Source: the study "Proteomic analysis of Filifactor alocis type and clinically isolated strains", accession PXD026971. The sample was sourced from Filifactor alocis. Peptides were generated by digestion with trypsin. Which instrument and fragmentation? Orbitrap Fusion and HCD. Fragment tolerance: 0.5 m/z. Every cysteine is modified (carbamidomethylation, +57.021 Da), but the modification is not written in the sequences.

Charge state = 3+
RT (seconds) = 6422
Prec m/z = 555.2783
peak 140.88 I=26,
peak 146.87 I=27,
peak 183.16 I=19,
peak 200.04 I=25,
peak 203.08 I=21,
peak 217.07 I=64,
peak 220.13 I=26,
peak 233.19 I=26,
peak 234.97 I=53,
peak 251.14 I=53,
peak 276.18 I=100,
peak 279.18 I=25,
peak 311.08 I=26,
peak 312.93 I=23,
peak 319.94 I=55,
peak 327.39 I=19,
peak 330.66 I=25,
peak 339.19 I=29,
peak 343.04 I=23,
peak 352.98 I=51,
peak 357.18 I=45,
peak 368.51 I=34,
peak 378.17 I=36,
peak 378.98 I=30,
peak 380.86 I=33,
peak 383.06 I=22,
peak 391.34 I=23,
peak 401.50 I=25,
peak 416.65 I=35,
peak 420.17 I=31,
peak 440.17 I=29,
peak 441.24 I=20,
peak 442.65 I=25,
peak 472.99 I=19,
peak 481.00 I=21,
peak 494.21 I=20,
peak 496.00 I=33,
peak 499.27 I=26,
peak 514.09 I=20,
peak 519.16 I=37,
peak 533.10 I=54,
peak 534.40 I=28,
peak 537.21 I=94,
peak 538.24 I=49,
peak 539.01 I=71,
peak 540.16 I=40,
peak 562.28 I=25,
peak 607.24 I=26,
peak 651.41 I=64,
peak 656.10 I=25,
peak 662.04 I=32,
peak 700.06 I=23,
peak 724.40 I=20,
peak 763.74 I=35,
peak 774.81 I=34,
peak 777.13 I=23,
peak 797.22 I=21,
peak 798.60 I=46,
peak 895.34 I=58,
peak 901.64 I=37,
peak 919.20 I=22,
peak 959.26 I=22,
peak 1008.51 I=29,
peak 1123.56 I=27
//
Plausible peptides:
- FMVYDLPFLFDTR	very high
Modifications: none
Formula: C81H114N16O20S
Calculated monoisotopic mass: 1662.8116 Da
Cleavages seen: 8 of 12
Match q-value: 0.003
Protein match: TRAP transporter solute receptor, DctP family (HMPREF0389_00949, D6GQH4)
Location: 110-122
Taxon: Filifactor alocis
Measured neutral mass: 1662.813 Da
Ions assigned: 251.14 (a2), 276.18 (y2), 279.18 (b2), 378.17 (b3), 391.34 (y3 or y6-NH3²⁺), 538.24 (y4), 562.28 (y9²⁺), 651.41 (y5), 895.34 (y7), 1008.51 (y8), 1123.56 (y9)